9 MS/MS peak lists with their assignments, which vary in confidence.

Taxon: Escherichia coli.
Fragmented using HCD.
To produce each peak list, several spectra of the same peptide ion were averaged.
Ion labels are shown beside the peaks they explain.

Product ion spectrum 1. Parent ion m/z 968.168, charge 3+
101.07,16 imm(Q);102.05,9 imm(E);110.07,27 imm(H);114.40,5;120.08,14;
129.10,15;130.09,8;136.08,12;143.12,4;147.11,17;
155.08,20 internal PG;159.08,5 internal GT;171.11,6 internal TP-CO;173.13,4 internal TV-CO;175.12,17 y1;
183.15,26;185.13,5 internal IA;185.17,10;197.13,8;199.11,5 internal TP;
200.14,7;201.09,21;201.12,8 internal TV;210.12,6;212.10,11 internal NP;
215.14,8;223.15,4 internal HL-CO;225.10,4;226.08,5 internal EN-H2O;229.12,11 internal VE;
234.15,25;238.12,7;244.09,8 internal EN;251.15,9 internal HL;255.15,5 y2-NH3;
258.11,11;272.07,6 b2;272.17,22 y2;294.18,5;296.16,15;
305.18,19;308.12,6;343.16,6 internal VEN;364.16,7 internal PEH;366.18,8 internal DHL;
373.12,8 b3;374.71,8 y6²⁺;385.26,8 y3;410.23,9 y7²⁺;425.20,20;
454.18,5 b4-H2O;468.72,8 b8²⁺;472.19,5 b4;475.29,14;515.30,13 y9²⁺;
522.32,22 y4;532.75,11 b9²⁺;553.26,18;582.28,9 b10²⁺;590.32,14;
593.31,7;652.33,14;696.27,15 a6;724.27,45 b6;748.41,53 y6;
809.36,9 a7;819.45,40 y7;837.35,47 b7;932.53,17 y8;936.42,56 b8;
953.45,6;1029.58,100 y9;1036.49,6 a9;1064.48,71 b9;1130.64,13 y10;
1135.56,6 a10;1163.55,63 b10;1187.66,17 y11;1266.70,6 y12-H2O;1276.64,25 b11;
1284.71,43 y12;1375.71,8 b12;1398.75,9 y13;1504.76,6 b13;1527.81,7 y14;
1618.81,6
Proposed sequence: C(+39.99)QTVDHLVQVIVENPGTPIAPEHLPR (high)
Mods: cyclised carbamidomethylation on C1 | Matched intensity: 74% | Bond coverage: 22 of 25 | Species: Escherichia coli | Order taken from the database: C1-Q2, D5-H6, P21-E22

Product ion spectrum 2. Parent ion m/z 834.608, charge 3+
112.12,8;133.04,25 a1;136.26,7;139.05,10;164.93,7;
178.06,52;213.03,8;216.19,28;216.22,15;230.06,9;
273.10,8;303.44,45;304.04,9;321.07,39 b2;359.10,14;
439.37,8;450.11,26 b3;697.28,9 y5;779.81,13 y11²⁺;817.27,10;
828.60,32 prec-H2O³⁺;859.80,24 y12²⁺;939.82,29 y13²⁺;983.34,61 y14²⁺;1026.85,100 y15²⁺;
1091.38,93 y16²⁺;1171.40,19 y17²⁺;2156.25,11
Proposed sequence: C(+57.02)C(+57.02)ESSC(+57.02)C(+57.02)RPC(+57.02)C(+57.02)C(+57.02)QTTC(+57.02)C(+57.02)R (fairly high)
Mods: carbamidomethylation on C1, carbamidomethylation on C2, carbamidomethylation on C6, carbamidomethylation on C7, carbamidomethylation on C10, carbamidomethylation on C11, carbamidomethylation on C12, carbamidomethylation on C16 and carbamidomethylation on C17 | Matched intensity: 65% | Bond coverage: 8 of 17 | Order taken from the database: R8-Q13, T14-R18

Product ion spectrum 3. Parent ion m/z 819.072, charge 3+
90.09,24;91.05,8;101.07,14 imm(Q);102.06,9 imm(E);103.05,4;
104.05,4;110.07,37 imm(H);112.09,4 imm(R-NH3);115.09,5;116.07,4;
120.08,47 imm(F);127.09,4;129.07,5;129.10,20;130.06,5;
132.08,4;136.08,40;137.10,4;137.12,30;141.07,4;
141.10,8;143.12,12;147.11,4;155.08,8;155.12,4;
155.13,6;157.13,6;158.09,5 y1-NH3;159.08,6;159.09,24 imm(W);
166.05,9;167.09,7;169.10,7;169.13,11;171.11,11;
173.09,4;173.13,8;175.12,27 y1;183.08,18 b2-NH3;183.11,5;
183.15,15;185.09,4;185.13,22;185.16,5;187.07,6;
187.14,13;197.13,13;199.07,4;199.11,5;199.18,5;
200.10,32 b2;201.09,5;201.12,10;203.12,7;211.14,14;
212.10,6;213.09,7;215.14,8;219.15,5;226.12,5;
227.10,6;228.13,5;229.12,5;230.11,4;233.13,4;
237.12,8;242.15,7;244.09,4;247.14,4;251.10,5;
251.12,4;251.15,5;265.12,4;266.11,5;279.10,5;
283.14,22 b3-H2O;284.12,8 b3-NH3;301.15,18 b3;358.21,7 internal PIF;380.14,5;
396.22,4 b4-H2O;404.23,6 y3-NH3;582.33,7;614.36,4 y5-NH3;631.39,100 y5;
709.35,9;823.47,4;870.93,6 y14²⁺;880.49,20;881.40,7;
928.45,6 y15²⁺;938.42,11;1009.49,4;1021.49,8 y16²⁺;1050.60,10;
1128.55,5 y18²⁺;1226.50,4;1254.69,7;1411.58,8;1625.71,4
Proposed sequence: AQTLWDELSRHNEEDPIFVR (fairly high)
Mods: none | Matched intensity: 40% | Bond coverage: 7 of 19 | Species: Escherichia coli | Order taken from the database: A1-Q2, E7-D15, P16-V19

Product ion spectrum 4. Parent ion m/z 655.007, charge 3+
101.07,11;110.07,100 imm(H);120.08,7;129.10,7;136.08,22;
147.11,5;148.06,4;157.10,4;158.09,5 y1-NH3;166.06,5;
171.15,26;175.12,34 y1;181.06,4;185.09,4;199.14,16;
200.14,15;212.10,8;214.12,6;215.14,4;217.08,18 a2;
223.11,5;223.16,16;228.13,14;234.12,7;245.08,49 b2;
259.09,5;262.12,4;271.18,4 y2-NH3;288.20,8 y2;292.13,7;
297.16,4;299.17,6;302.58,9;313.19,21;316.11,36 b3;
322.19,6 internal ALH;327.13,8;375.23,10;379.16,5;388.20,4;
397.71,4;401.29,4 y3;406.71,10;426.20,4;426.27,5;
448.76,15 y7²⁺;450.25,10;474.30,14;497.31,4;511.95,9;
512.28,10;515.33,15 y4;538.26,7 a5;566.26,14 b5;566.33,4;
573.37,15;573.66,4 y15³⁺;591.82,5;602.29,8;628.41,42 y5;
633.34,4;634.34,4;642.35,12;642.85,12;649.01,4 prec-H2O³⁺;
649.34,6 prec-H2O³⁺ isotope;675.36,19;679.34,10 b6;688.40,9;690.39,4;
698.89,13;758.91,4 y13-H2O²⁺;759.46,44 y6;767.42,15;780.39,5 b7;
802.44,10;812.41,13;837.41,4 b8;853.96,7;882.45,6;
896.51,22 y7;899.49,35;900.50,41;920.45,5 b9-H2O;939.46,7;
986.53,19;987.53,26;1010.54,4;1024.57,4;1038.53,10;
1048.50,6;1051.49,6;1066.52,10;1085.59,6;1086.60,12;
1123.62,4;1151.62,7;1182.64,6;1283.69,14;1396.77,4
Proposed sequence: DEALHLTGTQ(+0.98)HMLNLLR (high)
Mods: deamidation on Q10 | Matched intensity: 39% | Bond coverage: 13 of 16 | Species: Escherichia coli | Order taken from the database: D1-E2, L4-H5, T9-Q10

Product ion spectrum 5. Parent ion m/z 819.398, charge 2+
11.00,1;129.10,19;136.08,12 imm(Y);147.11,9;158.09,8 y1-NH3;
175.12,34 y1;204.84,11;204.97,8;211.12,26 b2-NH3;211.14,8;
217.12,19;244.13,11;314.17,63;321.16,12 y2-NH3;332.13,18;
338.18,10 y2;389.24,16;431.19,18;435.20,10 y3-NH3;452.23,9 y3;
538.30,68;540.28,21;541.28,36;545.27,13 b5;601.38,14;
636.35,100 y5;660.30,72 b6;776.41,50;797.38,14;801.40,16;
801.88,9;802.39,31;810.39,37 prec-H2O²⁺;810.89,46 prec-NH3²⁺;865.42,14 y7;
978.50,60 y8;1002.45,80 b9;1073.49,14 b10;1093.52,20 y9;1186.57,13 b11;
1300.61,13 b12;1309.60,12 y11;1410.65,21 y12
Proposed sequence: ARTSEDINDALNYR (high)
Mods: none | Matched intensity: 58% | Bond coverage: 10 of 13 | Species: Escherichia coli | Order taken from the database: A1-R2, S4-E5, N8-D9

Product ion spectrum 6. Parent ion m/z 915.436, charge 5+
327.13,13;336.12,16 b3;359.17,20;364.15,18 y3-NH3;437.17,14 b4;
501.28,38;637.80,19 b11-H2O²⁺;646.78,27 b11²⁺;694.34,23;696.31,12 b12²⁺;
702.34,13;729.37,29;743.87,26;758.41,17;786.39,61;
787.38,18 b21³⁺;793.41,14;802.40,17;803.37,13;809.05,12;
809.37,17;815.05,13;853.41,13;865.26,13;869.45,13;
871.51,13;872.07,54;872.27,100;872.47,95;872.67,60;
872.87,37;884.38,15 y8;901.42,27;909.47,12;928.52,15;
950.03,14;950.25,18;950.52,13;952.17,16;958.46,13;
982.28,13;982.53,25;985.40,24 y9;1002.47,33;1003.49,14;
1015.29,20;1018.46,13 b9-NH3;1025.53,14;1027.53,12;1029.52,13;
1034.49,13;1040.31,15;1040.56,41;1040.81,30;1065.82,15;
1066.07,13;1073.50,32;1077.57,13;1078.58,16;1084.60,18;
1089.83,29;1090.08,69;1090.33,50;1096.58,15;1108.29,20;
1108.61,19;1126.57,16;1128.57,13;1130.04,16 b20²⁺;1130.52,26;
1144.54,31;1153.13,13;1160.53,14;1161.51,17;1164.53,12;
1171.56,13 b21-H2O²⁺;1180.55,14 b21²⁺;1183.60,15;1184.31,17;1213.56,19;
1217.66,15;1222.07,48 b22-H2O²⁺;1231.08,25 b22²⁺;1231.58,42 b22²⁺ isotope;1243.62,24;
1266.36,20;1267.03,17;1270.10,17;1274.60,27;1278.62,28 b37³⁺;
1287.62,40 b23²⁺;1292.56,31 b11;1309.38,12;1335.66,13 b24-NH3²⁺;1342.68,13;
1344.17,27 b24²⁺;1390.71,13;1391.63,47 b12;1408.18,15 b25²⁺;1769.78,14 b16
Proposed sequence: DGYTFVSHQQEVGTGYFDKVTTIIQGGTSSVTALTGSTEESQF (fairly high)
Mods: none | Matched intensity: 24% | Bond coverage: 14 of 42 | Species: Escherichia coli | Order taken from the database: D1-Y3, F5-E11, G13-Y16, F17-V20, G26-L34, G36-S37, T38-F43

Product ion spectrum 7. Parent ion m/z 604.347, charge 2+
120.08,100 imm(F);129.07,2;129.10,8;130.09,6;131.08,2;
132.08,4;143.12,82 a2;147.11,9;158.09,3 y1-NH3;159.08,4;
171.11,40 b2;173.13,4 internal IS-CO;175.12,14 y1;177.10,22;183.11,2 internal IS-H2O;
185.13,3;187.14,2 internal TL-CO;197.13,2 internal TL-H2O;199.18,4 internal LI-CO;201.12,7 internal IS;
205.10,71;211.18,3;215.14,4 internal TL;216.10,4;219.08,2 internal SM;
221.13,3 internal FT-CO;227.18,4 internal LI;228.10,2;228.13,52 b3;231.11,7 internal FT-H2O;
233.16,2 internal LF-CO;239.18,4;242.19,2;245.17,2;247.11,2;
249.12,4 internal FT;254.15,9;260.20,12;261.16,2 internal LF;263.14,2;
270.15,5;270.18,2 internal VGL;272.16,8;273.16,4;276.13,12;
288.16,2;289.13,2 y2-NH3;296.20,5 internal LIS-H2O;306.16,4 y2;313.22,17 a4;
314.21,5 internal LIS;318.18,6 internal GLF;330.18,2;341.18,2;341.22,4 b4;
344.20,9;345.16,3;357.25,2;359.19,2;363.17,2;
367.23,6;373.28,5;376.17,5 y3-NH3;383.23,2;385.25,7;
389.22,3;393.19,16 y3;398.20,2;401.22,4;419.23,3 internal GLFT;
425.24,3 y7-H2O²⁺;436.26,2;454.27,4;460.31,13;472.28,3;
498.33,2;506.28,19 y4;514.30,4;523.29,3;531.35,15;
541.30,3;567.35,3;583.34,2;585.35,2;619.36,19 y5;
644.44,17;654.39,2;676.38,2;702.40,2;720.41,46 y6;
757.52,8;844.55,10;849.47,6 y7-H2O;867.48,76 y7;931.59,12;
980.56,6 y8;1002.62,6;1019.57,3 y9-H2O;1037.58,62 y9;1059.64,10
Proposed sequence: AVGLFTLISMR (high)
Mods: none | Matched intensity: 63% | Bond coverage: 9 of 10 | Species: Escherichia coli | Order taken from the database: A1-V2

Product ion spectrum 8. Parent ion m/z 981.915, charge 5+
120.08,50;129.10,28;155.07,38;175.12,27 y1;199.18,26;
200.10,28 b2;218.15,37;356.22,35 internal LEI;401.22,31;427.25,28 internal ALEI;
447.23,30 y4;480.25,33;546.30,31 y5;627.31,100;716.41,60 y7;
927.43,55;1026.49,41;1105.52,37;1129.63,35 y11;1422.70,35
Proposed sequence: AQPGSVISVAPLLIAC(+57.02)GDGALEIVTGQAGDGITMQGSQLAQTLGLVQGSR (low)

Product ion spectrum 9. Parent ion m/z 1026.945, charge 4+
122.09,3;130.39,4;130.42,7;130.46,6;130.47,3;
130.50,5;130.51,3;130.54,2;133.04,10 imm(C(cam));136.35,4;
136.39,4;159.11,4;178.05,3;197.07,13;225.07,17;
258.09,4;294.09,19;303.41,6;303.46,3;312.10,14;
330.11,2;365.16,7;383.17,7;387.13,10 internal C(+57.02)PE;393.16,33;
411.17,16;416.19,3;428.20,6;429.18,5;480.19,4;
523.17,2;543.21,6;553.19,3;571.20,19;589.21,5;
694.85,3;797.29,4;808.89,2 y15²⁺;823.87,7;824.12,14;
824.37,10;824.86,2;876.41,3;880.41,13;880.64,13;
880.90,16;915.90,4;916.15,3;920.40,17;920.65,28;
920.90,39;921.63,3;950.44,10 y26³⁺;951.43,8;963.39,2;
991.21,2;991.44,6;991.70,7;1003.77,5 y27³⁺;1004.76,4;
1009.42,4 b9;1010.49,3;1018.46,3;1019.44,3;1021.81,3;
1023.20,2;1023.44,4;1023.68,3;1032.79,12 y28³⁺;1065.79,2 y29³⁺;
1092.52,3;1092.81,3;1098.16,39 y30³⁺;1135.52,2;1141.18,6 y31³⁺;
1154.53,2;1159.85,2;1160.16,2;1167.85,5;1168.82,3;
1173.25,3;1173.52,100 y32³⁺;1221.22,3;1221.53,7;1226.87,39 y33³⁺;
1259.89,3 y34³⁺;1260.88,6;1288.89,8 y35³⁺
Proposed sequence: C(+39.99)PSVC(+57.02)PEPVSC(+57.02)PSTSC(+57.02)RPLSC(+57.02)SPGSSASAIC(+57.02)RPTC(+57.02)PR (fairly high)
Mods: cyclised carbamidomethylation on C1, carbamidomethylation on C5, carbamidomethylation on C11, carbamidomethylation on C16, carbamidomethylation on C21, carbamidomethylation on C31 and carbamidomethylation on C35 | Matched intensity: 33% | Bond coverage: 11 of 36 | Order taken from the database: C1-P2, P12-S22, P23-R37